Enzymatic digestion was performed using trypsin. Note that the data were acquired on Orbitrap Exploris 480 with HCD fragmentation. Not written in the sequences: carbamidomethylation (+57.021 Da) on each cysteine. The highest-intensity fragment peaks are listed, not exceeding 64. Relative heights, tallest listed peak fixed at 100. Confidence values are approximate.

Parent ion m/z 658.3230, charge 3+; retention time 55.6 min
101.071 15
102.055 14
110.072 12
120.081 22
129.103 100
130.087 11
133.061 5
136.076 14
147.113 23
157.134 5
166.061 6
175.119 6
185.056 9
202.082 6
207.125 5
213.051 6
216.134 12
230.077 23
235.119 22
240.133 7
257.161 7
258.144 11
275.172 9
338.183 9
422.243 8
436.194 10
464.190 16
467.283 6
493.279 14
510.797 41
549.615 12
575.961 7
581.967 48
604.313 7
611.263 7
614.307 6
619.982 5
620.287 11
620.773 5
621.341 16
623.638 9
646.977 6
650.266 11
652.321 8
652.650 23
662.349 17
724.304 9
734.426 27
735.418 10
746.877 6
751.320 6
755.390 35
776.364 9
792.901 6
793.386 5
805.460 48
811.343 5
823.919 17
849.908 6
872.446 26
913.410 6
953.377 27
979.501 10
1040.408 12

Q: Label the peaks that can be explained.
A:
129.103 y1-H2O
805.460 y7
581.967 y15+++
510.797 y9++
755.390 y13++
953.377 b8
734.426 y6
872.446 y15++
147.113 y1
230.077 b2
652.650 p-NH3+++
120.081 immonium F
235.119 int PH
823.919 y14++
662.349 y12++
464.190 b4
621.341 y5
101.071 immonium Q
493.279 y4
216.134 int SK
549.615 y14+++
1040.408 b9
110.072 immonium H
650.266 b5
258.144 y2-NH3
130.087 y1-NH3
436.194 a4
724.304 int PHWTSD
275.172 y2
776.364 b14++
422.243 y3
652.321 p-H2O+++
604.313 y5-NH3
257.161 y2-H2O
611.263 b11-H2O++
746.877 y13-NH3++
751.320 b6
202.082 a2
213.051 b2-NH3
467.283 y8++
207.125 int PH-CO
619.982 y16+++

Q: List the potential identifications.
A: DNPHWTSDSKALQAFQK - 0.99